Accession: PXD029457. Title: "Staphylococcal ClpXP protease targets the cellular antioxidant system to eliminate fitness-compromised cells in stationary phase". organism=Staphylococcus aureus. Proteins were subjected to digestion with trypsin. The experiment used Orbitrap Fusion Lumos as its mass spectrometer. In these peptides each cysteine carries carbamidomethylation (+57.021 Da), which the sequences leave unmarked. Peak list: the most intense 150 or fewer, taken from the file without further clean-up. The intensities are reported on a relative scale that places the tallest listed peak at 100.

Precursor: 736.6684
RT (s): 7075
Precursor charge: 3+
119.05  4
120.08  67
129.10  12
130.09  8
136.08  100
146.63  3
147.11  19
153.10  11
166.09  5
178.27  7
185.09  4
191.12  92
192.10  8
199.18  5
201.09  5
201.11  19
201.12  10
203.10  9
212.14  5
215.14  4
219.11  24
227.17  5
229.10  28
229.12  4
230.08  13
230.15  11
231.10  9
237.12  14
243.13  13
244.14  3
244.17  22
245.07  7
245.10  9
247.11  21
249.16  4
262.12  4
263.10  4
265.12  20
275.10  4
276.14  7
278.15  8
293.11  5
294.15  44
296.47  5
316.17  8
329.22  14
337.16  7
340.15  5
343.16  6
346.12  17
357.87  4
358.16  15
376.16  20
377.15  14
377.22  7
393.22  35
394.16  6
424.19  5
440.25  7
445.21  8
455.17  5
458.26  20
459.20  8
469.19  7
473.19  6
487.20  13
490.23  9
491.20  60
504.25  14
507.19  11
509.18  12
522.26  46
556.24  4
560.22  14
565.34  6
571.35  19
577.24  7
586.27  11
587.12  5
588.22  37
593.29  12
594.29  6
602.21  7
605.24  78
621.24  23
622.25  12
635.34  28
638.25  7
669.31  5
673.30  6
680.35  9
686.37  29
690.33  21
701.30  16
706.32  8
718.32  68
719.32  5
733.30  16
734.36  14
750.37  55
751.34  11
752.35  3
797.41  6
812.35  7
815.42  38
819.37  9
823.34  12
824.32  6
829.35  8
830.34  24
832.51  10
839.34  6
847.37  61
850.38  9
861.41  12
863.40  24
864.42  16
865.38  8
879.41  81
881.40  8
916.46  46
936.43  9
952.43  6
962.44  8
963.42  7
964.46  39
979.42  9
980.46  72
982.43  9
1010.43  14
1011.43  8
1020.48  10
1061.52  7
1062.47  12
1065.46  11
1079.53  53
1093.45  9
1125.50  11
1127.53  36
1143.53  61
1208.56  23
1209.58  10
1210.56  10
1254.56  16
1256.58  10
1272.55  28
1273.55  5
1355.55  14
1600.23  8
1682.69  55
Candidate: AFPMFDNIEYTEDIEVM[Oxidation]K
Match probability: 99%
Alternatives: -
Chemical formula: C99H146N20O33S2
Explained intensity: 57%
Backbone bonds with an ion: 14 of 17
Protein: Probable malate:quinone oxidoreductase 2 (mqo2, P65424)
Neutral mass: 2206.983 Da
Residues the ladder does not order: A1-F2, F5-N7
Matched peaks: 147.11 y1+, 294.15 y2+, 393.22 y3+, 522.26 y4+, 635.34 y5+, 750.37 y6+, 879.41 y7+, 980.46 y8+, 1143.53 y9+, 1272.55 y10+, 881.40 y14++, 219.11 b2+, 316.17 b3+, 823.34 b7+, 936.43 b8+, 1065.46 b9+, 129.10 y1-H2O+, 130.09 y1-NH3+, 230.15 y2-CH4SO+, 276.14 y2-H2O+, 329.22 y3-CH4SO+, 458.26 y4-CH4SO+, 504.25 y4-H2O+, 571.35 y5-CH4SO+, 686.37 y6-CH4SO+, 815.42 y7-CH4SO+, 861.41 y7-H2O+, 916.46 y8-CH4SO+, 962.44 y8-H2O+, 963.42 y8-NH3+, 1079.53 y9-CH4SO+, 1125.50 y9-H2O+, 1208.56 y10-CH4SO+, 1254.56 y10-H2O+, 201.11 b2-H2O+, 191.12 a2+, 343.16 internal DNI, 346.12 internal TED, 377.15 internal FDN, 394.16 internal EYT, 487.20 internal EDIE, 490.23 internal FDNI, 491.20 internal PMFD, 509.18 internal YTED, 605.24 internal PMFDN, 718.32 internal PMFDNI, 120.08 imm(F), 136.08 imm(Y), 719.32 internal PMFDNI isotope, 1273.55 y10+ isotope